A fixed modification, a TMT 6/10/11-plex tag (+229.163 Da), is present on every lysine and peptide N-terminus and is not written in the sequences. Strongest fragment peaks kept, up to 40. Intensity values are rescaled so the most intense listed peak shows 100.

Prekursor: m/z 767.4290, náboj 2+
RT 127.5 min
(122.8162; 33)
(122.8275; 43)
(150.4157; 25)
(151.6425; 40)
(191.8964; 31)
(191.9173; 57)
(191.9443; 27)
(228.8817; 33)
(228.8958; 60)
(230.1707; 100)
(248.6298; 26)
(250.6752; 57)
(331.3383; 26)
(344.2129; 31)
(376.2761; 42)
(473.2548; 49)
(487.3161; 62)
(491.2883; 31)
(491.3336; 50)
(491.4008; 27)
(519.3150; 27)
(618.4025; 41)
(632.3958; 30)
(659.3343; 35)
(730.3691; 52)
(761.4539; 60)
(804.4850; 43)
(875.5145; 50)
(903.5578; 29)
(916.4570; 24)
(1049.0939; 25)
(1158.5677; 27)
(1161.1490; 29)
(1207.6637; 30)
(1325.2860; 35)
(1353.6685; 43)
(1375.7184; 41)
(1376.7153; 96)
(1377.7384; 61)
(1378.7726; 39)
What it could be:
1. NEWAWLEK 99%
Elemental formula: C67[13C]8H110N14[15N]2O18
Calculated mass: 1532.8393 Da
Precursor mass error: +2.7 ppm
Matched intensity: 33%
Cleavages seen: 6 of 7
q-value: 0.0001
Neutral mass: 1532.843 Da
Order not fixed by the main ion series: L6-E7
What each peak is: 230.1707 -> whole tag | 344.2129 -> b1 | 376.2761 -> y1 | 473.2548 -> b2 | 487.3161 -> y2-H2O | 618.4025 -> y3 | 659.3343 -> b3 | 730.3691 -> b4 | 804.4850 -> y4 | 875.5145 -> y5 | 916.4570 -> b5 | 1158.5677 -> b7

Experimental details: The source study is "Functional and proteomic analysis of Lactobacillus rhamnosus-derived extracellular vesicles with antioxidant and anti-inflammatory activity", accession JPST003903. Biological source: Lacticaseibacillus rhamnosus. Conditions of this sample: strain: BS-Pro-8 (KCTC 15876BP); material: bacterial vesicles (extracellular vesicles and cell-derived vesicles, pooled); method: TMT 6-plex, nano-LC C18, Orbitrap Exploris 480; tmt channels: extracellular vesicles and cell-derived vesicles. The digesting enzyme was trypsin. Frag. method: HCD.